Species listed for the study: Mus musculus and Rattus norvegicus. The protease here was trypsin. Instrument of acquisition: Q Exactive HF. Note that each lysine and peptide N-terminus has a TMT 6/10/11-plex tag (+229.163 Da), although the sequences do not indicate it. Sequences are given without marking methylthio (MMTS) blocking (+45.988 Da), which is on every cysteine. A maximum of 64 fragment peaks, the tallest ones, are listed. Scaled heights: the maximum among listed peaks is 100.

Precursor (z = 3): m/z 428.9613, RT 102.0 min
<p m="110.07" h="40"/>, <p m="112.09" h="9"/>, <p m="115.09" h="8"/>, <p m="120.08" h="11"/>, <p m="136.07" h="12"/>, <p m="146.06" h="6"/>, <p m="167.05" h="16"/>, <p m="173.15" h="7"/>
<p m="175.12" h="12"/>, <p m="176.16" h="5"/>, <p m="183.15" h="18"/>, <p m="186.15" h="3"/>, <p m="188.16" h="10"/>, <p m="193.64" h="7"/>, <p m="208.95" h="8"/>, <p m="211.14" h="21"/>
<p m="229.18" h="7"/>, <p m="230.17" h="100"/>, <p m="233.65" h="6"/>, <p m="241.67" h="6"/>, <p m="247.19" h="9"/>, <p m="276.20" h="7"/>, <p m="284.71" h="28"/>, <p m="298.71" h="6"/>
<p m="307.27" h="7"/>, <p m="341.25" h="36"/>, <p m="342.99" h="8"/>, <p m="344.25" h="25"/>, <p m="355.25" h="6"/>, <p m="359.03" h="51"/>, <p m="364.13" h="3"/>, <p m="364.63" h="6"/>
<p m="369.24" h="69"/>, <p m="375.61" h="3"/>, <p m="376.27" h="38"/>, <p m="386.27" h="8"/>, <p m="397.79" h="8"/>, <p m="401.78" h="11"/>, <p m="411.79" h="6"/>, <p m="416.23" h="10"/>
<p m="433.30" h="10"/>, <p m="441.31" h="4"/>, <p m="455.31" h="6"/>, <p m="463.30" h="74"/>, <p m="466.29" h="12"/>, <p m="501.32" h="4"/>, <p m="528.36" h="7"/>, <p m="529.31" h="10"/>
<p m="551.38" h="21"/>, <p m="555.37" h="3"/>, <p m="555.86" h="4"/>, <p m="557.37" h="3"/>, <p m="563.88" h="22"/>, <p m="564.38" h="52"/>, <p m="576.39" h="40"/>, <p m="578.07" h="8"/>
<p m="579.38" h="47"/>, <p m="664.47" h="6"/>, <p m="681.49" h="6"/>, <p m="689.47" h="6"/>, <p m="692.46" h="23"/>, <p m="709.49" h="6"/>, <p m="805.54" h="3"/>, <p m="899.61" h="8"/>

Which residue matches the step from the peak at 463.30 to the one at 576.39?
The peaks are 113.09 apart, matching leucine or isoleucine (L/I) with residue mass 113.08.

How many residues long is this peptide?
The peptide is 7 residues long.

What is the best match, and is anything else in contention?
1) RPLLLSK (confidence 99%)

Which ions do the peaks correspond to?
112.09 = imm R-NH3, 193.64 = b1^2, 230.17 = whole tag, 233.65 = b2-NH3^2, 298.71 = b3^2, 355.25 = b4^2, 376.27 = y1, 386.27 = b1, 401.78 = y5^2, 411.79 = b5^2, 441.31 = y6-H2O^2, 455.31 = b6^2, 463.30 = y2, 466.29 = b2-NH3, 576.39 = y3, 579.38 = b3-NH3, 681.49 = a4, 689.47 = y4, 692.46 = b4-NH3, 709.49 = b4, 805.54 = b5-NH3, 899.61 = y6

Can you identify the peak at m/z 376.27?
m/z 376.27: y1, the last residue (K), charge 1+.

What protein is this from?
SURP and G-patch domain-containing protein 1 (Sugp1, Q68FU8, Rattus norvegicus), residues 120 to 126.

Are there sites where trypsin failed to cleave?
No site was missed.